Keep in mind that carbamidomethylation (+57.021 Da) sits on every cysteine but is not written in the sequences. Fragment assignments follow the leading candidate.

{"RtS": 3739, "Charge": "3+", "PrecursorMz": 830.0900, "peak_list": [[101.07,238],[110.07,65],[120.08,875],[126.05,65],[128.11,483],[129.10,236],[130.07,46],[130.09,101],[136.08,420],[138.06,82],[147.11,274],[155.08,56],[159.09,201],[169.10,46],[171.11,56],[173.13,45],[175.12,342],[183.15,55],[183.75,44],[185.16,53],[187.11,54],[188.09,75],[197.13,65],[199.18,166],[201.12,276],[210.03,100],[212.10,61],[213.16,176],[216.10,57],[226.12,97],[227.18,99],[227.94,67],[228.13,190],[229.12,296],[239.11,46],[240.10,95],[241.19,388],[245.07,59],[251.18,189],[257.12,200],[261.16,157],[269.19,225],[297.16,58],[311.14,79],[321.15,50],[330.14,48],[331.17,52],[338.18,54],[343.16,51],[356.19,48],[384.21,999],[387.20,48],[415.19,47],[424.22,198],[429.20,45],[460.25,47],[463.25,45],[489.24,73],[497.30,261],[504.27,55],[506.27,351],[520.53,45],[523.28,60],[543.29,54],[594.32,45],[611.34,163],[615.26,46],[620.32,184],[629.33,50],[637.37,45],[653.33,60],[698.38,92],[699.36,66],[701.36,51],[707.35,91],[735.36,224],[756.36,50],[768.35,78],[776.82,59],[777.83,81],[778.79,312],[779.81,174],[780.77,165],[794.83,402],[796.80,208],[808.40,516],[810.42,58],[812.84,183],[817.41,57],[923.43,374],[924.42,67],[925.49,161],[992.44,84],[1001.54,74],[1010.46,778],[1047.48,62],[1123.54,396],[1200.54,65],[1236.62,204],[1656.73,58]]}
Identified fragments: 175.12 -> y(1), 338.18 -> y(2), 506.27 -> y(4), 620.32 -> y(5), 707.35 -> y(6), 808.40 -> y(7), 923.43 -> y(8), 1010.46 -> y(9), 1123.54 -> y(10), 1236.62 -> y(11), 269.19 -> b(2), 384.21 -> b(3), 497.30 -> b(4), 611.34 -> b(5), 698.38 -> b(6), 925.49 -> b(8), 321.15 -> y(2)-NH3, 489.24 -> y(4)-NH3, 992.44 -> y(9)-H2O, 251.18 -> b(2)-H2O, 594.32 -> b(5)-NH3, 128.11 -> a(1), 241.19 -> a(2), 169.10 -> internal PA, 173.13 -> internal LS-CO, 199.18 -> internal LL-CO, 201.12 -> internal LS, 212.10 -> internal NP, 216.10 -> internal SQ, 227.18 -> internal LL, 228.13 -> internal IN, 229.12 -> internal LD, 257.12 -> internal QQ, 330.14 -> internal NSQ, 343.16 -> internal DIN, 356.19 -> internal QVQ, 101.07 -> immonium Q, 136.08 -> immonium Y
ID: [Acetyl]-ILDINSQVQQALLSDTSNPAYR (90%)
Elemental formula: C107H174N30O38 | Calculated mass: 2487.2605 Da | Precursor error: -5.0 ppm | Explained intensity: 57% | Bonds covered: 16 of 21 | Protein match: Sperm equatorial segment protein 1 (SPESP1, Q6UW49) | Protein positions: 230-251 | Organism: Homo sapiens

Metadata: Material from Homo sapiens was analysed. The peptides result from digestion with trypsin. Fragment ions were generated by HCD.